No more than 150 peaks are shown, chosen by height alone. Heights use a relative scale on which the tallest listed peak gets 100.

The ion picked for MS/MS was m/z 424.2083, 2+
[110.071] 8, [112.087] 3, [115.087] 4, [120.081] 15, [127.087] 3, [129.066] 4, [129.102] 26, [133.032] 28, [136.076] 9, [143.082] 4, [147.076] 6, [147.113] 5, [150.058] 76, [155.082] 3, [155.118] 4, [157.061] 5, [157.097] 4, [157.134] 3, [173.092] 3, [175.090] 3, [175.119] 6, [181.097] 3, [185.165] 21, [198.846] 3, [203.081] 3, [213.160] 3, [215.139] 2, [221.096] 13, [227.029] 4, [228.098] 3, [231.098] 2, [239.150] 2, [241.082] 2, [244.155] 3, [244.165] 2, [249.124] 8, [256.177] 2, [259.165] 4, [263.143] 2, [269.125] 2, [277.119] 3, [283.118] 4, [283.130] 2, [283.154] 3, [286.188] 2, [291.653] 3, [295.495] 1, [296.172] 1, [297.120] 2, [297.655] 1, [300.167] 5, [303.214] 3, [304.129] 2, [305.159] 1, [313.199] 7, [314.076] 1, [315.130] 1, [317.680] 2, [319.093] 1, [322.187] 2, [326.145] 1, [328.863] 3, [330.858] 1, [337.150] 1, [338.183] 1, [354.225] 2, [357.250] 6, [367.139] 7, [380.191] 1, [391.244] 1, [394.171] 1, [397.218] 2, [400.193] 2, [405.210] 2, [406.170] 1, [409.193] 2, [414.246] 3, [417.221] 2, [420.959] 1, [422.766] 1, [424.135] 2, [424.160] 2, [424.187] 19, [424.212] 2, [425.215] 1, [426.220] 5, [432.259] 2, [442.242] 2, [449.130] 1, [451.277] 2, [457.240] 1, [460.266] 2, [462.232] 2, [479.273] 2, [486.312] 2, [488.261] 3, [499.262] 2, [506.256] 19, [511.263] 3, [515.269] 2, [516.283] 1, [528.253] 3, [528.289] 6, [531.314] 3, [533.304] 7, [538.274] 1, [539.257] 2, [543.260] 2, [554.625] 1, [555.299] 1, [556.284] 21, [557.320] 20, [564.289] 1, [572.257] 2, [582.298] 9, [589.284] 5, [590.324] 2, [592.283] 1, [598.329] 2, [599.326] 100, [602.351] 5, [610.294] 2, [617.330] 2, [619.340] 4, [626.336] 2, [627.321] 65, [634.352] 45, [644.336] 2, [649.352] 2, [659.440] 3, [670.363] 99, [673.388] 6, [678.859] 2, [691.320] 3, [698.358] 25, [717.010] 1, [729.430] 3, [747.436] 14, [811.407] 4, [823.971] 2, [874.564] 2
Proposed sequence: GVREGGAAM
Reliability: secure
Chemical formula: C33H58N12O12S
Mass error: +0.3 ppm
Intensity explained: 49%
Cleavages seen: 7 of 8
Source protein: Oligoribonuclease, mitochondrial (REXO2, Q9Y3B8)
Position in protein: 25-33
Species: Homo sapiens
Marked peaks: 112.09 (R-17 immonium), 129.10 (a2), 150.06 (y1), 157.10 (b2), 221.10 (y2), 296.17 (b3-17), 305.16 (b7-18(2+)), 313.20 (b3), 315.13 (internal EGGA), 400.19 (internal REGG), 414.25 (a4), 442.24 (b4), 499.26 (b5), 528.29 (a6), 538.27 (b6-18), 539.26 (b6-17), 556.28 (b6), 599.33 (a7), 610.29 (b7-17), 627.32 (b7), 670.36 (a8), 691.32 (y7), 698.36 (b8)

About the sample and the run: Organism of origin: Homo sapiens. The sample: material: lung tumor tissue; clinical group: non-small cell lung carcinoma; extract: MHC class I immunoprecipitation (W6/32), eluted peptides. Data were acquired on peptides that had not been treated with a protease. The mass spectrometer was orbitrap.